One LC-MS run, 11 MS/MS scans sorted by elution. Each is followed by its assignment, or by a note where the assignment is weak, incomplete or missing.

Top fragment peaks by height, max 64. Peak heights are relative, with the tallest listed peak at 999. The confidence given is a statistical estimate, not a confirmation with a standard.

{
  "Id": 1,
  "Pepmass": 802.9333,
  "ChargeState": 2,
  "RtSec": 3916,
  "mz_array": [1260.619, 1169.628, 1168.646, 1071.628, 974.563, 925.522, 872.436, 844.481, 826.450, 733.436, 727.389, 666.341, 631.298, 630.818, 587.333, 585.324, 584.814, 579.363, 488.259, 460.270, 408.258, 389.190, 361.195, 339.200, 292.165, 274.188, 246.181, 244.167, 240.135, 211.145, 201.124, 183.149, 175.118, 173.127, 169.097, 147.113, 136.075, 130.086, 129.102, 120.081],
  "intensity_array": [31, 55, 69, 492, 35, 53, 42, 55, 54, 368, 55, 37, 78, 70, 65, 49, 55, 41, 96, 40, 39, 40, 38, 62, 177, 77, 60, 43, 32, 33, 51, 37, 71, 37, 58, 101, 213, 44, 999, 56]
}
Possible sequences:
1. C(+39.99)VYKPLQPGPHVVK [70%]
2. something else [30%]
Identified fragments: 129.102 [y(1)-H2O], 130.086 [y(1)-NH3], 136.075 [imm(Y)], 147.113 [y(1)], 246.181 [y(2)], 389.190 [int(PGPH)], 488.259 [int(PGPHV)], 579.363 [y(5)], 587.333 [int(PGPHVV)], 630.818 [b(11)^2], 631.298 [b(5)], 733.436 [y(7)], 844.481 [y(8)-NH3], 872.436 [b(7)], 974.563 [y(9)], 1071.628 [y(10)], 1260.619 [b(11)]

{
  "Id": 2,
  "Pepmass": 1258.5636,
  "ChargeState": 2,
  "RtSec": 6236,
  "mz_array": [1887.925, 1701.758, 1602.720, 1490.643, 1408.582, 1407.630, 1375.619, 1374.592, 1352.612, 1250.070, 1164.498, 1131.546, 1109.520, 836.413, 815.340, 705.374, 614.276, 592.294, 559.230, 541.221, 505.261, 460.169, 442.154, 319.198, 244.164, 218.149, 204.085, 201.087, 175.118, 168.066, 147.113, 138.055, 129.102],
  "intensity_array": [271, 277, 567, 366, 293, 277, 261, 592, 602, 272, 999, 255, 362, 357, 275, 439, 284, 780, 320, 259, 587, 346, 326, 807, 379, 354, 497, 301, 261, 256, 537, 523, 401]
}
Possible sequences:
1. AEGSDVANAVLDGADC(+57.02)IMLSGETAK with a sodium ion in place of a proton (+21.982 Da); the site is not settled [90%]
Identified fragments: 129.102 [y(1)-H2O], 147.113 [y(1)], 201.087 [b(2)], 218.149 [y(2)], 319.198 [y(3)], 442.154 [b(5)-H2O], 460.169 [b(5)], 505.261 [y(5)], 541.221 [b(6)-H2O], 559.230 [b(6)], 592.294 [y(6)], 705.374 [y(7)], 815.340 [b(9)], 836.413 [y(8)], 1109.520 [y(10)], 1164.498 [b(12)], 1250.070 [prec-NH3^2], 1352.612 [y(13)], 1602.720 [y(15)], 1701.758 [y(16)]

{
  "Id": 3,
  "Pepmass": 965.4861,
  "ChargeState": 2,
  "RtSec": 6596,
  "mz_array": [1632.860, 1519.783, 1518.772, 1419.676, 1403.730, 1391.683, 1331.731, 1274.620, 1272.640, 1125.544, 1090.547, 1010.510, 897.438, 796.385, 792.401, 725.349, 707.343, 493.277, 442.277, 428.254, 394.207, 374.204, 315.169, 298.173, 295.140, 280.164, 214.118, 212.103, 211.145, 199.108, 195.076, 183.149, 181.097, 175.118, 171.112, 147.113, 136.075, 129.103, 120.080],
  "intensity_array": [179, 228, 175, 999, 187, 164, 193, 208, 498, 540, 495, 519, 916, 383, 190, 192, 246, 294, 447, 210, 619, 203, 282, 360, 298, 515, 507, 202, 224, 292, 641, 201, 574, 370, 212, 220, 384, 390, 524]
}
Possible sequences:
1. VNPTVFFDITAD(-18.01)GEPLGR [80%]
2. VNPTVFFDITADGE(-18.01)PLGR [5%]
3. something else [15%]
Identified fragments for the first candidate: 120.080 [imm(F)], 171.112 [int(LG)], 175.118 [y(1)], 181.097 [int(PT-H2O)], 183.149 [int(PL-CO)], 199.108 [int(PT)], 211.145 [int(PL)], 212.103 [int(NP)], 214.118 [b(2)], 280.164 [int(PTV-H2O)], 295.140 [int(FF)], 298.173 [int(PTV)], 394.207 [b(4)-H2O], 442.277 [y(4)], 493.277 [b(5)-H2O], 707.343 [y(7)-H2O], 725.349 [y(7)], 796.385 [y(8)], 897.438 [y(9)], 1010.510 [y(10)], 1125.544 [y(11)], 1272.640 [y(12)], 1419.676 [y(13)], 1518.772 [y(14)], 1519.783 [y(14) M+1]

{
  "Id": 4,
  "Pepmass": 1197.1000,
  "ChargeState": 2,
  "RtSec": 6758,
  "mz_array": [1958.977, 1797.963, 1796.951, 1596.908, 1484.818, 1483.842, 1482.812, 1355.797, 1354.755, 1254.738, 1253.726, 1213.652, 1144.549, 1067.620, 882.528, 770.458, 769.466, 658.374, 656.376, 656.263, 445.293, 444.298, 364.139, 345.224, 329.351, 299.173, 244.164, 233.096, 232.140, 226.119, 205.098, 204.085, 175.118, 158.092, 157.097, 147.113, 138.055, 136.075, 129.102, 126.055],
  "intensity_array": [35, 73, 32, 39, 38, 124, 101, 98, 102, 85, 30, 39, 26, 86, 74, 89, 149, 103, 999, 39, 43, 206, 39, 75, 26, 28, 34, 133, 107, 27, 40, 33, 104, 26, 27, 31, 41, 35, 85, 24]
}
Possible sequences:
1. TMMAC(+57.02)GGSIQTSVNALIPDVLGR with an M+2 precursor [90%]
2. TMMAC(+57.02)GGSIQ(+0.98)TSVNALIPDVLGR with an M+1 precursor [5%]
PTMs: carbamidomethylation on C5
Theoretical neutral mass: 2390.1756 Da
Protein: T-complex protein 1 subunit eta (Cct7, A0A8I6AR12)
Location: 322-344
Protein's organism: Rattus norvegicus
Identified fragments for the first candidate: 158.092 [y(1)-NH3], 175.118 [y(1)], 205.098 [a(2)], 232.140 [y(2)], 233.096 [b(2)], 299.173 [int(NAL)], 345.224 [y(3)], 364.139 [b(3)], 444.298 [y(4)], 656.376 [y(6)], 769.466 [y(7)], 882.528 [y(8)], 1067.620 [y(10)], 1253.726 [y(12)], 1254.738 [y(12) M+1], 1354.755 [y(13)], 1482.812 [y(14)], 1796.951 [y(18)], 1797.963 [y(18) M+1]

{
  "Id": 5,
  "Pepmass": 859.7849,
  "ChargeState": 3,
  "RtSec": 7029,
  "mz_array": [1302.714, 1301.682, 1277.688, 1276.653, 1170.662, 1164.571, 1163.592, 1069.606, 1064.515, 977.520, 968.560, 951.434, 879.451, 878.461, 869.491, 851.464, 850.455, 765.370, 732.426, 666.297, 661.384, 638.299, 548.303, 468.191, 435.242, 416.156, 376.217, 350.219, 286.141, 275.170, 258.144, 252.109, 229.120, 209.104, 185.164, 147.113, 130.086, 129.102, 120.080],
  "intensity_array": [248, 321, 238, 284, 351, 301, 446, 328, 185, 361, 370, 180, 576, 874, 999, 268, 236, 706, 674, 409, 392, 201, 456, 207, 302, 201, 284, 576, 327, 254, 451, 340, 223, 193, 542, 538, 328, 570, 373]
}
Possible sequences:
1. VIHD(-18.01)NFGIVEGLMTTVHAITATQK [85%]
2. something else [15%]
PTMs: dehydration on D4
Theoretical neutral mass: 2576.3421 Da
Error: -3.6 ppm
Identified fragments: 120.080 [imm(F)], 129.102 [y(1)-H2O], 130.086 [y(1)-NH3], 147.113 [y(1)], 185.164 [a(2)], 209.104 [int(HA)], 229.120 [int(VE)], 258.144 [y(2)-NH3], 275.170 [y(2)], 286.141 [int(VEG)], 350.219 [b(3)], 376.217 [y(3)], 416.156 [int(D(-18.01)NFG)], 435.242 [y(8)^2], 548.303 [y(5)], 661.384 [y(6)], 732.426 [y(7)], 765.370 [b(7)], 850.455 [y(16)^2], 851.464 [y(8)-H2O], 869.491 [y(8)], 878.461 [b(8)], 968.560 [y(9)], 977.520 [b(9)], 1069.606 [y(10)], 1163.592 [b(11)], 1170.662 [y(11)], 1276.653 [b(12)], 1301.682 [y(12)]

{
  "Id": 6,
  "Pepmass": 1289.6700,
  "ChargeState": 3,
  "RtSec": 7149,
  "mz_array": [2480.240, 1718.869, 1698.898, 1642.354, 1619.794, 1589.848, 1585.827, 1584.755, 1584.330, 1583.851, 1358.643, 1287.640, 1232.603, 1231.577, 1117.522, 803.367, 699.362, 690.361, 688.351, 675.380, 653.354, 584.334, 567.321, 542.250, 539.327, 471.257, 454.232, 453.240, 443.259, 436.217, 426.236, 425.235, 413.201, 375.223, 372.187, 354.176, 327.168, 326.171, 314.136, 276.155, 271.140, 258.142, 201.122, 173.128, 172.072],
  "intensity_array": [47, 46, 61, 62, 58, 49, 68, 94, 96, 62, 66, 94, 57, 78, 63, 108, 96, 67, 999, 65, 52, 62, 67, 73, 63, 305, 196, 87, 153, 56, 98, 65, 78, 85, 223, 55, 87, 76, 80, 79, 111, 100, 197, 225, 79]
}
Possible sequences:
1. SLGNVIDPLDVIHGVSLQGLHDQLLNSNLDPSEVEK with an M+2 precursor [75%]
2. SLGNVIDPLDVIHGVSLQ(+0.98)GLHDQLLNSNLDPSEVEK with an M+1 precursor [5%]
3. SLGNVIDPLDVIHGVSLQGLHDQ(+0.98)LLNSNLDPSEVEK with an M+1 precursor [5%]
4. something else [15%]
Identified fragments for the first candidate: 172.072 [int(GN)], 173.128 [a(2)], 201.122 [b(2)], 258.142 [b(3)], 271.140 [int(GNV)], 276.155 [y(2)], 314.136 [int(PSE)], 326.171 [int(IDP)], 354.176 [b(4)-H2O], 372.187 [b(4)], 375.223 [y(3)], 413.201 [int(LDPS)], 425.235 [int(VIDP)], 443.259 [a(5)], 453.240 [b(5)-H2O], 454.232 [b(5)-NH3], 471.257 [b(5)], 567.321 [b(6)-NH3], 584.334 [b(6)], 675.380 [int(PLDVIH)], 688.351 [y(6)], 699.362 [b(7)], 803.367 [y(7)], 1117.522 [y(10)], 1231.577 [y(11)], 1583.851 [y(29)^2], 1585.827 [y(14)]

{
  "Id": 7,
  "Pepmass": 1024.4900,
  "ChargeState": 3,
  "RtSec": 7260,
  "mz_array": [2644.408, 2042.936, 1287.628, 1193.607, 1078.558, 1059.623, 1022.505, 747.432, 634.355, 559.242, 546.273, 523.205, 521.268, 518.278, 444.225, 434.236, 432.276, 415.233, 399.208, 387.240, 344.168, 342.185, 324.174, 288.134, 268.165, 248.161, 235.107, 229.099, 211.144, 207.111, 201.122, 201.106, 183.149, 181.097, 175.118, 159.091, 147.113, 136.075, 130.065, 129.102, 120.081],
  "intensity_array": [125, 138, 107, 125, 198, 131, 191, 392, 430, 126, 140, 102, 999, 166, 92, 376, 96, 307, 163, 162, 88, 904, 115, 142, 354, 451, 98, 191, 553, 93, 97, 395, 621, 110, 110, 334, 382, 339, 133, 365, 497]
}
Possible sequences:
1. MPLGFTFSFPC(+57.02)HQTNLDC(+57.02)GILISWTK with an M+1 precursor [80%]
2. MPLGFTFSFPC(+57.02)HQTN(+0.98)LDC(+57.02)GILISWTK [10%]
3. something else [10%]
Protein: Hexokinase-1 (Hk1, P05708)
Location: 596-621
Protein's organism: Rattus norvegicus
Identified fragments for the first candidate: 120.081 [imm(F)], 129.102 [y(1)-H2O], 147.113 [y(1)], 159.091 [imm(W)], 183.149 [int(PL-CO)], 201.106 [a(2)], 201.122 [int(IS)], 207.111 [int(FS-CO)], 211.144 [int(PL)], 229.099 [b(2)], 235.107 [int(FS)], 248.161 [y(2)], 268.165 [int(PLG)], 288.134 [int(WT)], 324.174 [b(3)-H2O], 342.185 [b(3)], 399.208 [b(4)], 415.233 [int(PLGF)], 434.236 [y(3)], 444.225 [int(C(+57.02)GIL)], 518.278 [a(5)], 521.268 [y(4)], 523.205 [int(PC(+57.02)HQ)], 546.273 [b(5)], 634.355 [y(5)], 747.432 [y(6)]

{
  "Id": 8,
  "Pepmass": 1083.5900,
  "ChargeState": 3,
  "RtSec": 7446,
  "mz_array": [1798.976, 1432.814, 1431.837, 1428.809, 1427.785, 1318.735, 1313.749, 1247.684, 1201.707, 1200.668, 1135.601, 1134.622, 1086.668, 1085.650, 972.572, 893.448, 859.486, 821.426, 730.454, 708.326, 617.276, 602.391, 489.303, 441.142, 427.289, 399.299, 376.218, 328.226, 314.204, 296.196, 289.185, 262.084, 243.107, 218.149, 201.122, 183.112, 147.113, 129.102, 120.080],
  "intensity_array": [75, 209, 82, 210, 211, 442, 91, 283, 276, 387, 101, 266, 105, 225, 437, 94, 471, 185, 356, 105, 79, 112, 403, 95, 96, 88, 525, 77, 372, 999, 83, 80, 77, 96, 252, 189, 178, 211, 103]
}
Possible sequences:
1. VTLLPVSHSEALALM(+15.99)NQNLDLLEGAILSAAK with an M+1 precursor [85%]
2. VTLLPVSHSEALALM(+15.99)NQN(+0.98)LDLLEGAILSAAK [5%]
3. VTLLPVSHSEALALM(+15.99)N(+0.98)QNLDLLEGAILSAAK [5%]
PTMs: oxidation on M15
Theoretical neutral mass: 3246.7534 Da
Protein: Pantetheinase (Vnn1, F7FPD6)
Location: 41-71
Protein's organism: Rattus norvegicus
Identified fragments for the first candidate: 129.102 [y(1)-H2O], 147.113 [y(1)], 183.112 [b(2)-H2O], 201.122 [b(2)], 218.149 [y(2)], 243.107 [int(NQ)], 262.084 [int(M(+15.99)N)], 289.185 [y(3)], 296.196 [b(3)-H2O], 314.204 [b(3)], 376.218 [y(4)], 427.289 [b(4)], 489.303 [y(5)], 602.391 [y(6)], 730.454 [y(8)], 859.486 [y(9)], 972.572 [y(10)], 1085.650 [y(11)], 1134.622 [b(11)], 1200.668 [y(12)], 1247.684 [b(12)], 1313.749 [y(13)], 1318.735 [b(13)], 1427.785 [y(14)], 1431.837 [b(14)]

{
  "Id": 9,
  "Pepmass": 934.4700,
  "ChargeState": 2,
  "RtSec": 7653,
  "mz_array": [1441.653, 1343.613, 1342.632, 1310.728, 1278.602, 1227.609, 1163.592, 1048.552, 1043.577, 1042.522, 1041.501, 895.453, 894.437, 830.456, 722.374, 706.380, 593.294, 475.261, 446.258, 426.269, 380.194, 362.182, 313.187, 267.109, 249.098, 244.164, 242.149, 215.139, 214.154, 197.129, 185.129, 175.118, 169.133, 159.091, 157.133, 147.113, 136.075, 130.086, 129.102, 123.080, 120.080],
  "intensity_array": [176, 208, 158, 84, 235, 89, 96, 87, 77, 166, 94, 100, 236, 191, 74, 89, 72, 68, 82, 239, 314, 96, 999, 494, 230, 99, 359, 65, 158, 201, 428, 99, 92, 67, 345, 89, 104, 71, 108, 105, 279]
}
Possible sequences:
1. ALQLVDDAFGMLM(+15.99)EGLK with an M+1 precursor [99%]
PTMs: oxidation on M13
Theoretical neutral mass: 1865.9267 Da
Identified fragments: 120.080 [imm(F)], 129.102 [y(1)-H2O], 130.086 [y(1)-NH3], 147.113 [y(1)], 157.133 [a(2)], 185.129 [b(2)], 214.154 [int(LQ-CO)], 242.149 [int(LQ)], 313.187 [b(3)], 426.269 [b(4)], 446.258 [y(4)], 593.294 [y(5)], 706.380 [y(6)], 894.437 [y(8)], 1041.501 [y(9)], 1278.602 [y(12)-CH4SO], 1441.653 [y(13)]

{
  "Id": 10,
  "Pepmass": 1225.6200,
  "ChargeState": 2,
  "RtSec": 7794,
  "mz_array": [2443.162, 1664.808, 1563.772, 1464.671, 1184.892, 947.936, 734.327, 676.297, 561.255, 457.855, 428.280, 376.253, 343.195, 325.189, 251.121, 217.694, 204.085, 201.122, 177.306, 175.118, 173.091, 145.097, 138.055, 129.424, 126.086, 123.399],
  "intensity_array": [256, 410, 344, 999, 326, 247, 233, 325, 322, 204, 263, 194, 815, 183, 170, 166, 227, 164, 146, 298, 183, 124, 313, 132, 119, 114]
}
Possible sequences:
1. TALGISELTVTDLFQAIDQEER with an M+1 precursor [90%]
PTMs: none
Theoretical neutral mass: 2448.2384 Da
Identified fragments: 145.097 [a(2)], 173.091 [b(2)], 175.118 [y(1)], 201.122 [int(IS)], 325.189 [b(4)-H2O], 343.195 [b(4)], 561.255 [y(4)], 676.297 [y(5)], 1464.671 [y(12)], 1563.772 [y(13)], 1664.808 [y(14)]

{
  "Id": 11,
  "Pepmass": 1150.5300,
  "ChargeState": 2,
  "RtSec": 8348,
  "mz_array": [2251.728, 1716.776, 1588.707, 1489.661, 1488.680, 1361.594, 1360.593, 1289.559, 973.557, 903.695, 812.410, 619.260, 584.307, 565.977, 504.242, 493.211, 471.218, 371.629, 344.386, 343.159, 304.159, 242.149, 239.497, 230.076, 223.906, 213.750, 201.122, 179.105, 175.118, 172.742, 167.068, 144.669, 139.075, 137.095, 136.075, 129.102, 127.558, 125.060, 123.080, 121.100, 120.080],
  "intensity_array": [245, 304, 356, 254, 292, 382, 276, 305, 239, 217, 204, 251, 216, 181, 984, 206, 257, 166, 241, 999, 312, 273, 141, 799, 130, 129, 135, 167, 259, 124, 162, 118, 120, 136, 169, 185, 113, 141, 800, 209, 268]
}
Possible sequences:
1. NDLQLQVQ(+0.98)AEQDNLADAEER [70%]
2. NDLQLQ(+0.98)VQAEQDNLADAEER [5%]
3. something else [25%]
Identified fragments for the first candidate: 175.118 [y(1)], 230.076 [b(2)], 242.149 [int(LQ)], 304.159 [y(2)], 343.159 [b(3)], 471.218 [b(4)], 504.242 [y(4)], 584.307 [b(5)], 619.260 [y(5)], 1289.559 [y(11)], 1360.593 [y(12)], 1361.594 [y(12) M+1], 1489.661 [y(13)], 1588.707 [y(14)], 1716.776 [y(15)]

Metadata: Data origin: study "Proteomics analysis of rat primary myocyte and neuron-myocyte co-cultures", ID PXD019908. The sample was taken from Rattus norvegicus. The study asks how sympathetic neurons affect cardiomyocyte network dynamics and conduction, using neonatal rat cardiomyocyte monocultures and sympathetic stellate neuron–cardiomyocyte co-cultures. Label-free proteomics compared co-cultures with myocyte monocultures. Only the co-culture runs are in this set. Cell lysates run briefly into SDS-PAGE, in-gel reduction, alkylation and trypsin digestion; nanoLC on 50 cm C18 column with 2 h gradient, Q Exactive label-free DDA. The digesting enzyme was trypsin. The instrument was Q Exactive.